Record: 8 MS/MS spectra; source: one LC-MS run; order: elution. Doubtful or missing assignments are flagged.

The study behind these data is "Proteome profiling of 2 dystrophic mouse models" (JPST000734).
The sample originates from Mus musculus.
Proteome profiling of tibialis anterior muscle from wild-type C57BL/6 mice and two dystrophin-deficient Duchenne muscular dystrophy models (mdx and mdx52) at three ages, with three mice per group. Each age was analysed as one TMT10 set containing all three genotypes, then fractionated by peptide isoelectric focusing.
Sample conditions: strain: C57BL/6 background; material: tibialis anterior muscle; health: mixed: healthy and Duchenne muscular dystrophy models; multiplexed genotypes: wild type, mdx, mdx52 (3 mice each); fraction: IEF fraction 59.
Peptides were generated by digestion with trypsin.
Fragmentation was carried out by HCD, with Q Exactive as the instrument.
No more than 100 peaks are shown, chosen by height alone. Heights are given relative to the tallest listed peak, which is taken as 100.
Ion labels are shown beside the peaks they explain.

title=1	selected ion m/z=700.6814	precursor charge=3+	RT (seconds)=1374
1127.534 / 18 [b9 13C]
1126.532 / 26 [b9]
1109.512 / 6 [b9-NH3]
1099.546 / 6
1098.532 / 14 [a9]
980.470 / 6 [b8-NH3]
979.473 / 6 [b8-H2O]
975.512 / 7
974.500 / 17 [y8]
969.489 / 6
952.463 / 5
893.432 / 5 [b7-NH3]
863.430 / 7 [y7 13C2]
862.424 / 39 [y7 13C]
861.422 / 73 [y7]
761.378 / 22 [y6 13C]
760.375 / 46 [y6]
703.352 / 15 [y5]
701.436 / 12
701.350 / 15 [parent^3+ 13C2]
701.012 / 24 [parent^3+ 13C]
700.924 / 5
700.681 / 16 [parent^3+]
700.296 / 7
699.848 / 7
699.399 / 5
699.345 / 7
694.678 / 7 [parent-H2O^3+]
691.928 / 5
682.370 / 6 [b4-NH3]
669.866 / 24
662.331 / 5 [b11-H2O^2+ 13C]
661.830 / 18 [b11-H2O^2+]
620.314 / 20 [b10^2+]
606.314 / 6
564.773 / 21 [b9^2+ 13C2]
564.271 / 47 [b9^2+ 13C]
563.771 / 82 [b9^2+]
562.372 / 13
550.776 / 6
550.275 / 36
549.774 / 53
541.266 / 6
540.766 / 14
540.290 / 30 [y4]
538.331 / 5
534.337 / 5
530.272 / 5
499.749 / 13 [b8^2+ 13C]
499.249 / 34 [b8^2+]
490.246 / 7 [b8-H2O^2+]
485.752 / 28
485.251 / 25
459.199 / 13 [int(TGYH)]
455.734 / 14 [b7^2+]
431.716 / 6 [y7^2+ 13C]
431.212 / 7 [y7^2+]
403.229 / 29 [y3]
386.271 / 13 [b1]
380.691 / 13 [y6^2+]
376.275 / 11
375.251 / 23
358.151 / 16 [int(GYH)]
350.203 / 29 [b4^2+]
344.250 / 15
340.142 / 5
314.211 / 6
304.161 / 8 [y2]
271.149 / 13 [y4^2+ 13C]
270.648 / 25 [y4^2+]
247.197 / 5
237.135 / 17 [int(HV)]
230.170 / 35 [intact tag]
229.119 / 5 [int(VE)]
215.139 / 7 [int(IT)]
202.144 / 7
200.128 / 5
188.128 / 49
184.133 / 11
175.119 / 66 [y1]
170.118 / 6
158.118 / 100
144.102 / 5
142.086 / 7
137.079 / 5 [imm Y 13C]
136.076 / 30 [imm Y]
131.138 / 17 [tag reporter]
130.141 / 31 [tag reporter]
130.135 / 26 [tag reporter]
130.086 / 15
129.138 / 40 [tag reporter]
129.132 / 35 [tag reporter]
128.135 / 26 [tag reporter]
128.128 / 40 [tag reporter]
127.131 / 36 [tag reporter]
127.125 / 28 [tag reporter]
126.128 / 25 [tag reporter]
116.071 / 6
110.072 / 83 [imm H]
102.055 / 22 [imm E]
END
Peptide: [+229.1629]-RPTDD[-18.0106]GGSEITGYHVER
Match probability: 85%
Mods: a TMT 6/10/11-plex tag on the N-terminus and dehydration on D5 | Calculated monoisotopic mass: 2099.0235 Da | Cleavages seen: 12 of 16 | Protein: Titin (Ttn, A2ASS6) | Residues: 22383-22399 | Measured neutral mass: 2099.022 Da

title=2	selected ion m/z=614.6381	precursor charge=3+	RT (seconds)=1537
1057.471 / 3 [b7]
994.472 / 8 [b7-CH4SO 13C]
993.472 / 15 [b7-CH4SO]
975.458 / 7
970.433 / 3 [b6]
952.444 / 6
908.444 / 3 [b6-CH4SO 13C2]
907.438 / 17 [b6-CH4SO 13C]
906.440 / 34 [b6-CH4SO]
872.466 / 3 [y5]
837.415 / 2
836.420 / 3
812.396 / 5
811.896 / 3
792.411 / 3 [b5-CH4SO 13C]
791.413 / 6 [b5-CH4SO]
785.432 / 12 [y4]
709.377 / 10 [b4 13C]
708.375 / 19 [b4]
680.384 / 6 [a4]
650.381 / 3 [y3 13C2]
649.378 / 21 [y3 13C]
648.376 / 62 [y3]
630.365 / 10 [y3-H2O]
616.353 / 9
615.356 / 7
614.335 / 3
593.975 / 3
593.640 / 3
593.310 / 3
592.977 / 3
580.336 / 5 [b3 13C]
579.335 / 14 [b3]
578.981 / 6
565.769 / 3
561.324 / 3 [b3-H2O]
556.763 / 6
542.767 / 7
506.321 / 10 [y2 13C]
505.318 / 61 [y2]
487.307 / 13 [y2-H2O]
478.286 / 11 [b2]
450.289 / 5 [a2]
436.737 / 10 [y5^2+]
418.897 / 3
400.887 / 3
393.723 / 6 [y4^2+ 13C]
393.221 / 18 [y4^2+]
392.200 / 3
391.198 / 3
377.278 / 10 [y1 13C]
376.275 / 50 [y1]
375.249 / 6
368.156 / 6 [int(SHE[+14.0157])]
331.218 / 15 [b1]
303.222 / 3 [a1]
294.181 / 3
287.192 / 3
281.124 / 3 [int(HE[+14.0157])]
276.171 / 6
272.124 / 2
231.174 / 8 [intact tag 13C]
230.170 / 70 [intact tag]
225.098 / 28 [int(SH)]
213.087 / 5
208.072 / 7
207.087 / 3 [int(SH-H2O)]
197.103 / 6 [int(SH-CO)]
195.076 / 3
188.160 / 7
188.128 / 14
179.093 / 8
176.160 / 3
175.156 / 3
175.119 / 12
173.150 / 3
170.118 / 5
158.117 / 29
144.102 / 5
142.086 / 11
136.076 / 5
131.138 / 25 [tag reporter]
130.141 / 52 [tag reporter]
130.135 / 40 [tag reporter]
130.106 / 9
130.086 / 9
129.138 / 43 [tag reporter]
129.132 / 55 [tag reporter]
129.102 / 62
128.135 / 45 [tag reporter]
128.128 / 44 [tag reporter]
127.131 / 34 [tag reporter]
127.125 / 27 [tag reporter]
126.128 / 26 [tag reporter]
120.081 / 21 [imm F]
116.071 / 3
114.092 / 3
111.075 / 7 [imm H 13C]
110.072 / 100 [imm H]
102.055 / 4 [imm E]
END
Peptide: [+229.1629]-TFTEM[+15.9949]DSHE[+14.0157]EK[+229.1629]
Match probability: 90%
Mods: a TMT 6/10/11-plex tag on the N-terminus, oxidation on M5, methylation on E9 and a TMT 6/10/11-plex tag on K11 | Calculated monoisotopic mass: 1840.8919 Da | Cleavages seen: 9 of 10 | Protein: Coatomer subunit delta (Arcn1, Q5XJY5) | Residues: 132-142 | Measured neutral mass: 1840.892 Da

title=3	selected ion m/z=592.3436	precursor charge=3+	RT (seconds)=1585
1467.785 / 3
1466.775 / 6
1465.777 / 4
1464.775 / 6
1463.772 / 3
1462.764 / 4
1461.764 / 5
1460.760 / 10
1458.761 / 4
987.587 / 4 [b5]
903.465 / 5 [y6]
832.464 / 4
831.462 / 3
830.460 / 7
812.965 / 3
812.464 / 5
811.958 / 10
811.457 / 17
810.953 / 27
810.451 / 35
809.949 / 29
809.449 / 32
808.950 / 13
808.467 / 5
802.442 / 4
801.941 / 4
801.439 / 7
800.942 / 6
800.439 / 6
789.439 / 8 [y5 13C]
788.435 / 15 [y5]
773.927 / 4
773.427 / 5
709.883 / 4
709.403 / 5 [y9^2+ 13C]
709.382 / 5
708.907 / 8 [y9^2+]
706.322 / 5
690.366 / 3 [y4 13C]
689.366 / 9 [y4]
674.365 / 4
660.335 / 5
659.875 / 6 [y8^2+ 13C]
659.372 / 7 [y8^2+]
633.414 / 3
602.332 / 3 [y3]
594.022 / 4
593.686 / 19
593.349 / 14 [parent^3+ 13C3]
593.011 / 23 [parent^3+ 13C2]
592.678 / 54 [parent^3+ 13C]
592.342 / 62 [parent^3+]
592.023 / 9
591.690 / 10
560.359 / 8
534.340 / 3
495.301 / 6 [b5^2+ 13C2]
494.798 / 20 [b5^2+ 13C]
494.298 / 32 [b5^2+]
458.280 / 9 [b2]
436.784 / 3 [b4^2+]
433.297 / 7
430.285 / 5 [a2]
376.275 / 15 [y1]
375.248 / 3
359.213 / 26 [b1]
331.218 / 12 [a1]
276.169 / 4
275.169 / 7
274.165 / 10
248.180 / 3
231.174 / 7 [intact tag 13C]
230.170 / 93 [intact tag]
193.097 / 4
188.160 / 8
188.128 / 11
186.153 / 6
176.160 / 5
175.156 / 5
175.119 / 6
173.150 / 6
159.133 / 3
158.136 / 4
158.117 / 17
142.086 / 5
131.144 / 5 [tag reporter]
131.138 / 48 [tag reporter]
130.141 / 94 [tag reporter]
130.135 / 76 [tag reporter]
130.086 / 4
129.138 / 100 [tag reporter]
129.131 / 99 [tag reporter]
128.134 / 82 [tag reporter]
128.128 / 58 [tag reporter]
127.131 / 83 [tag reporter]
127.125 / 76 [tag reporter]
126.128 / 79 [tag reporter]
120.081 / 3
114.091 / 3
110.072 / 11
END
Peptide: [+229.1629]-EVGK[+229.1629]DVSD[-18.0106]EK[+229.1629]
Match probability: 80%
Runners-up: [+229.1629]-EVGK[+229.1629]DVS[-18.0106]DEK[+229.1629] - 5%
Same sequence; the site is what is uncertain.
Protein: Citrate synthase, mitochondrial (Cs, Q9CZU6) | Residues: 318-327 | Measured neutral mass: 1774.009 Da

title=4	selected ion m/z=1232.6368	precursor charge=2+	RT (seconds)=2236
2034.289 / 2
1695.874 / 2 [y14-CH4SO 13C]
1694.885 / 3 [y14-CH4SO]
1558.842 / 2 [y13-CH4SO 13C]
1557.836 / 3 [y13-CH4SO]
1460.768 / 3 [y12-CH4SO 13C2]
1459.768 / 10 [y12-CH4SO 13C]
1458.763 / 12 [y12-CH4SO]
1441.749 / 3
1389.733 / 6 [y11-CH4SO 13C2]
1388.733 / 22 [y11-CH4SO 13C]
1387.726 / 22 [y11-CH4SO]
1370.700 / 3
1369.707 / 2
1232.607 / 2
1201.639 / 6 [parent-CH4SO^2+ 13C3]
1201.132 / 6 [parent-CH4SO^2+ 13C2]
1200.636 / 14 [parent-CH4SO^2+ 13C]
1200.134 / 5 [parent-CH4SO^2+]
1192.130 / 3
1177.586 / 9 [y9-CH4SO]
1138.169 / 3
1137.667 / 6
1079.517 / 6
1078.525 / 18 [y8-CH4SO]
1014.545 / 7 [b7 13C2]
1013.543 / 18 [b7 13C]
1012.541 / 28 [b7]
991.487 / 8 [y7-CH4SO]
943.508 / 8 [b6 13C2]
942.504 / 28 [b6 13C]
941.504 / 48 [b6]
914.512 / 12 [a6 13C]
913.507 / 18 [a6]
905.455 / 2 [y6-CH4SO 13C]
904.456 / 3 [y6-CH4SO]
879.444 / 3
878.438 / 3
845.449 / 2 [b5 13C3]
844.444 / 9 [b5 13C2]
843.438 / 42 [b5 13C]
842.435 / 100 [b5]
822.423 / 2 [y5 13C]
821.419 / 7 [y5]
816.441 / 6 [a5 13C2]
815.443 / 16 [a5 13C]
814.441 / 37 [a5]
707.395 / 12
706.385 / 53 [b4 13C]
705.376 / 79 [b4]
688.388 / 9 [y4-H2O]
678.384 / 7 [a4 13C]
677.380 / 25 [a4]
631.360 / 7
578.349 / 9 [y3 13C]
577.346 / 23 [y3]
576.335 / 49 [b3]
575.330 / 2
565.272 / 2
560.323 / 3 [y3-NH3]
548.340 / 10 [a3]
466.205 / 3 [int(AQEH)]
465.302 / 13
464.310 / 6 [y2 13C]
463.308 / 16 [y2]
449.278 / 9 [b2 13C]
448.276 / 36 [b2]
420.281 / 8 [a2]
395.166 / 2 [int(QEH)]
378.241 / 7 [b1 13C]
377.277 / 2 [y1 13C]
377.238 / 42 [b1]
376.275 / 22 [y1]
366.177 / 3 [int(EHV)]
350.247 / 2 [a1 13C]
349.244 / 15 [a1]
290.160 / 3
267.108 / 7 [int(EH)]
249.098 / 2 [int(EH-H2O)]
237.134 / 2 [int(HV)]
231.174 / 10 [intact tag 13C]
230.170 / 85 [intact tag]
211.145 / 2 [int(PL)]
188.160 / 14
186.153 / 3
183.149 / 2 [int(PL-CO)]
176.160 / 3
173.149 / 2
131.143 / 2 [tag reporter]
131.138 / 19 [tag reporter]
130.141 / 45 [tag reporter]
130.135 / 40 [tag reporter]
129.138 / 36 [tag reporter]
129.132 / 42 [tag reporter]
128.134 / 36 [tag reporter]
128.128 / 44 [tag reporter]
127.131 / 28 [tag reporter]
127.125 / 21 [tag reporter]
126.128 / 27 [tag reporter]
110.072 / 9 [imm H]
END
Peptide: [+229.1629]-FAQEHVAPLVSSM[+15.9949]DENSK[+229.1629] with an M+1 precursor
Match probability: 95%
Mods: a TMT 6/10/11-plex tag on the N-terminus, oxidation on M13 and a TMT 6/10/11-plex tag on K18 | Calculated monoisotopic mass: 2462.2517 Da | Cleavages seen: 11 of 17 | Protein: Short/branched chain specific acyl-CoA dehydrogenase, mitochondrial (Acadsb, Q9DBL1) | Residues: 71-88 | Measured neutral mass: 2463.259 Da (M+1 peak)

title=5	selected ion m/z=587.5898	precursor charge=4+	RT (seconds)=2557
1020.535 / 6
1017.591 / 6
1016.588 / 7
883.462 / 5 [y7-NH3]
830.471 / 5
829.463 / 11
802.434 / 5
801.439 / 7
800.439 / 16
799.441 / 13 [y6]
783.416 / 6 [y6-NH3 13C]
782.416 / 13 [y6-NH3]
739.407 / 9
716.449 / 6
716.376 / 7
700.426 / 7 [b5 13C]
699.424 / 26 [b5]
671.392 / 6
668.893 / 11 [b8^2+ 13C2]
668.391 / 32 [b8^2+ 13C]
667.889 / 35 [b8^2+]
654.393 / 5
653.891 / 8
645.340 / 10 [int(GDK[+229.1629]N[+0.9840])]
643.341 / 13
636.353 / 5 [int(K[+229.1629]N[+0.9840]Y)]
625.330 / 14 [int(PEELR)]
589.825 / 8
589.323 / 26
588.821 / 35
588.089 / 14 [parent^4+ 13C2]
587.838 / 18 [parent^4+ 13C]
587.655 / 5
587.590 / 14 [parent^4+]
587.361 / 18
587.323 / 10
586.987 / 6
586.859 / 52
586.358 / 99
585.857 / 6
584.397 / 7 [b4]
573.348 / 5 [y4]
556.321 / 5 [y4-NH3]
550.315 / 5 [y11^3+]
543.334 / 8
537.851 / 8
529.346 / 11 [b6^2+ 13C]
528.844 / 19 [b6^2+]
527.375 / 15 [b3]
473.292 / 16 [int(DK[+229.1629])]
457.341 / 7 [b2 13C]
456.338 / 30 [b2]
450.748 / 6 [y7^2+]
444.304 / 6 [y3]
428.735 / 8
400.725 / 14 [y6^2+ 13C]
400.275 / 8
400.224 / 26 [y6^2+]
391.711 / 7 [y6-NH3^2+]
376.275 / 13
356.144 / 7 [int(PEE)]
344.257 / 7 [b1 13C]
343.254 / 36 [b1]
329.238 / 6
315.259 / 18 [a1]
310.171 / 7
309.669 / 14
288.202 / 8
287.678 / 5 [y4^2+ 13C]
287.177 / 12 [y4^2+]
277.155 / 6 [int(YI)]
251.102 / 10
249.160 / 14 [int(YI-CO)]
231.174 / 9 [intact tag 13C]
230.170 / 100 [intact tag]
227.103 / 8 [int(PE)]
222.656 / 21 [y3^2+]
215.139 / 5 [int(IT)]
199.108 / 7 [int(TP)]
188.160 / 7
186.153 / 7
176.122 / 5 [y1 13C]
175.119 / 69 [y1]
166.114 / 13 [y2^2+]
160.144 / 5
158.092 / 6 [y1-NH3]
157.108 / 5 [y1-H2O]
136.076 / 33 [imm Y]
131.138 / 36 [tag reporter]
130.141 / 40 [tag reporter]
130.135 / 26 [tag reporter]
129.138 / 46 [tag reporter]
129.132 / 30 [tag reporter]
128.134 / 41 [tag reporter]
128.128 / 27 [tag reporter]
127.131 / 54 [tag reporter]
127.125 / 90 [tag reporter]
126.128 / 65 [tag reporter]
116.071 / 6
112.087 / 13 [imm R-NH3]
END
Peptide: [+229.1629]-ILAGDK[+229.1629]N[+0.9840]YITPEELRR
Match probability: 95%
Mods: a TMT 6/10/11-plex tag on the N-terminus, a TMT 6/10/11-plex tag on K6 and deamidation on N7 | Calculated monoisotopic mass: 2346.3313 Da | Cleavages seen: 13 of 15 | Protein: Alpha-actinin-3 (Actn3, O88990) | Residues: 843-858 | Measured neutral mass: 2346.330 Da

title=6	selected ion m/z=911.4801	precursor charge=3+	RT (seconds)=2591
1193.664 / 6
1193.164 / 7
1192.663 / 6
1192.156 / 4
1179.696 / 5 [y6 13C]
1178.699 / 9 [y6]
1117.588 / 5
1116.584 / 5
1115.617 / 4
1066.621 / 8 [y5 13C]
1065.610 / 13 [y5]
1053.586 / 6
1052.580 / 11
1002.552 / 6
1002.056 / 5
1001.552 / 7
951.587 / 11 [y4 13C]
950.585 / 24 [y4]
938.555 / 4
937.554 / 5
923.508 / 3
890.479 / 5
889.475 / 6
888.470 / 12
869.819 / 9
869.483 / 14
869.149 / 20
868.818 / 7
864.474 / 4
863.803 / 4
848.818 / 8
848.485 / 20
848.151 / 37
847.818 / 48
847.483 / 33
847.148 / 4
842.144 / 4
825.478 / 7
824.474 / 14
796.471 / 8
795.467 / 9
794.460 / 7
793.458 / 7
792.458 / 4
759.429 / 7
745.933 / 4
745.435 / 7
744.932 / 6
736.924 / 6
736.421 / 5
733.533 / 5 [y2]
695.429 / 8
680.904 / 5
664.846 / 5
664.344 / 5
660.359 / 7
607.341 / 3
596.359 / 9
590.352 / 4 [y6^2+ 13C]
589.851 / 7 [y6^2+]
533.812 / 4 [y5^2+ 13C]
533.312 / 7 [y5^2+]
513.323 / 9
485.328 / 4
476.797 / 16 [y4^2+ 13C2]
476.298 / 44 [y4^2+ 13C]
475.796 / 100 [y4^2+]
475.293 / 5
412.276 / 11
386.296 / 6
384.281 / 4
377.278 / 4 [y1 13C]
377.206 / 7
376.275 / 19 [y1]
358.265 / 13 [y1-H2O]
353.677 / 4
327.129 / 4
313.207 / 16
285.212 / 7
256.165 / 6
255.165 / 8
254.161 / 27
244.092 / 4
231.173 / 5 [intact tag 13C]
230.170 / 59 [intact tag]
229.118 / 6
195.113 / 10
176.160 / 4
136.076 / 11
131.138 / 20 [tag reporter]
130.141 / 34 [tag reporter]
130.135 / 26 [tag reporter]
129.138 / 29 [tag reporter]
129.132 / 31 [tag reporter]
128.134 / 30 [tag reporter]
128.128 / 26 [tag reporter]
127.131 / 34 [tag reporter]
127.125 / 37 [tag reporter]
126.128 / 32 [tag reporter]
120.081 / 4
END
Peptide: [+229.1629]-M[+31.9898]VTMVEIDQM[+15.9949]VIDGC[+57.0215]K[+229.1629]K[+229.1629]
Match probability: 50%
Runners-up: [+229.1629]-MVTM[+31.9898]VEIDQM[+15.9949]VIDGC[+57.0215]K[+229.1629]K[+229.1629] - 40%
Same sequence; the site is what is uncertain.
Protein: Spermine synthase (Sms, P97355) | Residues: 215-231 | Measured neutral mass: 2731.418 Da

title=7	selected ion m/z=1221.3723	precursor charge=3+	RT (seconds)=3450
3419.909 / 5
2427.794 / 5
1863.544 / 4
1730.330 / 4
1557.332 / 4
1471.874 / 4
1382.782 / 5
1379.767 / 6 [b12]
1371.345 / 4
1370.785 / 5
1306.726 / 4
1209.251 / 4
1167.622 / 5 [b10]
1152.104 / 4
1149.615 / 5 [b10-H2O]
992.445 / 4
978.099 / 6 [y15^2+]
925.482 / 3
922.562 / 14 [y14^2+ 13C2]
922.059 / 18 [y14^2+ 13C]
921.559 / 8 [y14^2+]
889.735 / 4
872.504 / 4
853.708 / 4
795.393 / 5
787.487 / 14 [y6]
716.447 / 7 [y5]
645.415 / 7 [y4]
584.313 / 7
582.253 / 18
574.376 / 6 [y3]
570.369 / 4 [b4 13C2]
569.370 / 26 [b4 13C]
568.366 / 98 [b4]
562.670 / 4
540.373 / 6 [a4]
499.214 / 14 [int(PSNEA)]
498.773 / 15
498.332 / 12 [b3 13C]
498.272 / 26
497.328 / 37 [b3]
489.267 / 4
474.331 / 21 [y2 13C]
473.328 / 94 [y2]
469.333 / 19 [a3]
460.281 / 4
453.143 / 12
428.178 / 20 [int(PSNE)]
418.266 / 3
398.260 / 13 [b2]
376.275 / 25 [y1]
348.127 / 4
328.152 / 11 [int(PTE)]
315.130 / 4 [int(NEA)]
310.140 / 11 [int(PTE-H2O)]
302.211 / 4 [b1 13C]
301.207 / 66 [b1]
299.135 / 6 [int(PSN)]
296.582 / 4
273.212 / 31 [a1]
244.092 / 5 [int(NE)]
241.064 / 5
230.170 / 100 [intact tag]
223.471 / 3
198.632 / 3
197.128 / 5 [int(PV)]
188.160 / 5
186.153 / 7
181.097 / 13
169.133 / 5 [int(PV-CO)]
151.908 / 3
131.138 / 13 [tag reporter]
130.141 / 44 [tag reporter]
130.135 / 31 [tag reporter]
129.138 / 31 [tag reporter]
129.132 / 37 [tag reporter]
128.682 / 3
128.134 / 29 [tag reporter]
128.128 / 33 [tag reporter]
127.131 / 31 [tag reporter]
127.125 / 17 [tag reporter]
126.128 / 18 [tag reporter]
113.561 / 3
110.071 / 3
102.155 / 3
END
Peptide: [+229.1629]-APVAPSNEATIVPTEIPTSLK[+229.1629]N[+0.9840]ALAAATPK[+229.1629] with an M+1 precursor
Match probability: 90%
Mods: a TMT 6/10/11-plex tag on the N-terminus, a TMT 6/10/11-plex tag on K21, deamidation on N22 and a TMT 6/10/11-plex tag on K30 | Calculated monoisotopic mass: 3660.0958 Da | Cleavages seen: 14 of 29 | Protein: Nascent polypeptide-associated complex subunit alpha, muscle-specific form (Naca, P70670) | Residues: 855-884 | Measured neutral mass: 3661.095 Da (M+1 peak)

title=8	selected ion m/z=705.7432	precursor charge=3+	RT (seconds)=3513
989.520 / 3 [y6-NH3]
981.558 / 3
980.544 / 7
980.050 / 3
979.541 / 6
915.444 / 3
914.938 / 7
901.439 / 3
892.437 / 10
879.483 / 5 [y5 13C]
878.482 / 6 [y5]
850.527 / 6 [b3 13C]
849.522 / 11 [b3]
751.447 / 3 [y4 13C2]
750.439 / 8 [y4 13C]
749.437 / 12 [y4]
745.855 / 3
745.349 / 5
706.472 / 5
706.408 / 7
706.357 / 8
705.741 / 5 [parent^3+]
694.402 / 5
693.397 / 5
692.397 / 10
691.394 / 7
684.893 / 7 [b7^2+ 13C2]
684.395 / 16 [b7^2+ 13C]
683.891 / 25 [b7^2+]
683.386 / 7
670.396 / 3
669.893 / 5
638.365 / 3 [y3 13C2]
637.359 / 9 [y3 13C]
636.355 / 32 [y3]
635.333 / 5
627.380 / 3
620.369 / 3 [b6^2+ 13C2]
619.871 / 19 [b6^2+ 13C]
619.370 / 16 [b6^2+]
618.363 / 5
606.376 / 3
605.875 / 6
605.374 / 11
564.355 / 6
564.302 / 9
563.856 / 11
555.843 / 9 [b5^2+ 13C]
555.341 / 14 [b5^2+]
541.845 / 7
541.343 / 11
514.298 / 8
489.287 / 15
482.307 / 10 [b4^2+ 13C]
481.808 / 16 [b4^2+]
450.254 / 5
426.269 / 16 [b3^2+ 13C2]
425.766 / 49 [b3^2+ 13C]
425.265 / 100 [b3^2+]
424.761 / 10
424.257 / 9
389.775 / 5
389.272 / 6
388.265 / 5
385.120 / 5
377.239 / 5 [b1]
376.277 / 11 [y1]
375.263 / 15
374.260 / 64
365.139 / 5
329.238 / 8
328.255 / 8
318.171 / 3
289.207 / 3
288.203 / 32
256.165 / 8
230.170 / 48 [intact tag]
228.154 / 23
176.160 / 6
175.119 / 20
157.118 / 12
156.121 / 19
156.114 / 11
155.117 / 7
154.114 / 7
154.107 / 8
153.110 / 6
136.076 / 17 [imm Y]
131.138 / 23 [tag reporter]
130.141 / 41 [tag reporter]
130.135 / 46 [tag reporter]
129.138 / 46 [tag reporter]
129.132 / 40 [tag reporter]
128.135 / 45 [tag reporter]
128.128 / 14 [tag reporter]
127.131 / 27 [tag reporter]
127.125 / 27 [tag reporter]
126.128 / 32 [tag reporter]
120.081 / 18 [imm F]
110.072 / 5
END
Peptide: [+229.1629]-FK[+229.1629]DIFQEIYD[-18.0106]K[+229.1629]
Match probability: 70%
Measured neutral mass: 2114.208 Da